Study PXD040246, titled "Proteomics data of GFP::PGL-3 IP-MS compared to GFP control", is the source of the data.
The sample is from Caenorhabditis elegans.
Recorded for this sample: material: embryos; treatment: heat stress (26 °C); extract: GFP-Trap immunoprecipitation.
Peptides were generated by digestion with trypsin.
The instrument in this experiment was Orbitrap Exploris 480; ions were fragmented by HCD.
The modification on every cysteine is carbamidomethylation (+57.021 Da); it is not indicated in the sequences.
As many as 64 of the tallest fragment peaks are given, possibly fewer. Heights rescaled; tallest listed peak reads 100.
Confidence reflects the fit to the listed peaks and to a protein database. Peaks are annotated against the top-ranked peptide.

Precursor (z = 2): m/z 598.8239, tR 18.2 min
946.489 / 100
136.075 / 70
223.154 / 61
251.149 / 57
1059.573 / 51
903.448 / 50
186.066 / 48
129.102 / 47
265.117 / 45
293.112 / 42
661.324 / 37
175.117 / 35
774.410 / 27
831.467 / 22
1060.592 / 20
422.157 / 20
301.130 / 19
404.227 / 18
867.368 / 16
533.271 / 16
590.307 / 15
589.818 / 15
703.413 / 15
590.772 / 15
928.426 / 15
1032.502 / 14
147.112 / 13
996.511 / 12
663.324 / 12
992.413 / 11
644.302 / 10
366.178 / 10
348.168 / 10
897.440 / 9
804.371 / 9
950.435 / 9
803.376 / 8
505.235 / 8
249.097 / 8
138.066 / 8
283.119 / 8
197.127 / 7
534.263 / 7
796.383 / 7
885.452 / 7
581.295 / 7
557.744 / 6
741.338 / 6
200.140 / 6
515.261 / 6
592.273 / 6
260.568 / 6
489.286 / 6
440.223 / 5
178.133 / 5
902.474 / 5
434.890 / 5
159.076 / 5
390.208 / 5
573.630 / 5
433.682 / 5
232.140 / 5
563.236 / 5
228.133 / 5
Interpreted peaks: {"946.489": "y8", "223.154": "a2", "251.149": "b2", "1059.573": "y9", "175.117": "y1", "831.467": "y7", "590.307": "precursor-NH3++", "589.818": "precursor-H2O++", "703.413": "y6", "366.178": "b3", "348.168": "b3-H2O", "489.286": "y4"}
Best match: HLDQTIQSVR
Confidence: secure, 99%
Not ruled out: none found
Mods: none
Molecular formula: C50H85N17O17
Precursor error: +1.9 ppm
Source protein: THO complex subunit 2 (CELE_T21B10.3, Q22624)
Species: Caenorhabditis elegans